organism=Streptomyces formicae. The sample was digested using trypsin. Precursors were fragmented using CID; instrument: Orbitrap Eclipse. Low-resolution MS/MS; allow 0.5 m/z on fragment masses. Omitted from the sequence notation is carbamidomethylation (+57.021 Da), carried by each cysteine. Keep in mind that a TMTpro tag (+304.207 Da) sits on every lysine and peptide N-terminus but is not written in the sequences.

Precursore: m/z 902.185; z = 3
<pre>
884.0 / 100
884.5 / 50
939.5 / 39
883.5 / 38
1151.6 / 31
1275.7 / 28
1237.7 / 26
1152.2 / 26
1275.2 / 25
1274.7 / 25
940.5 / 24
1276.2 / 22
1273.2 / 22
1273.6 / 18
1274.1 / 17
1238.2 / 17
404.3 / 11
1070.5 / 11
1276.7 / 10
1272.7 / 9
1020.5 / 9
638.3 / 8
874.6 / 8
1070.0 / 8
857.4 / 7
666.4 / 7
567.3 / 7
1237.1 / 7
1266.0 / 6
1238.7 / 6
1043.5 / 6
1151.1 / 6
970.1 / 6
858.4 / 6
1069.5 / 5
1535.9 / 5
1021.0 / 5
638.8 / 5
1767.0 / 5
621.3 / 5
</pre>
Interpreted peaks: 621.3: y5; 874.6: y7; 884.0: y16^2; 1020.5: y19^2; 1070.0: y20^2; 1151.6: y21^2; 404.3: b1; 567.3: b2; 666.4: b3; 939.5: b6; 1237.7: b20^2; 1266.0: b21^2; 1275.7: b10-H2O; 638.3: a3; 940.5: b6 iso1
Best match: VYVTGDPVTGLLVLVPRPYEGR (confidence 90%)
Mods: only the fixed ones
Chemical formula: C119[13C]7H203N29[15N]2O34
Organism: Streptomyces formicae
Residues the ladder does not order: T4-D6, P7-V15, P16-R17, P18-E20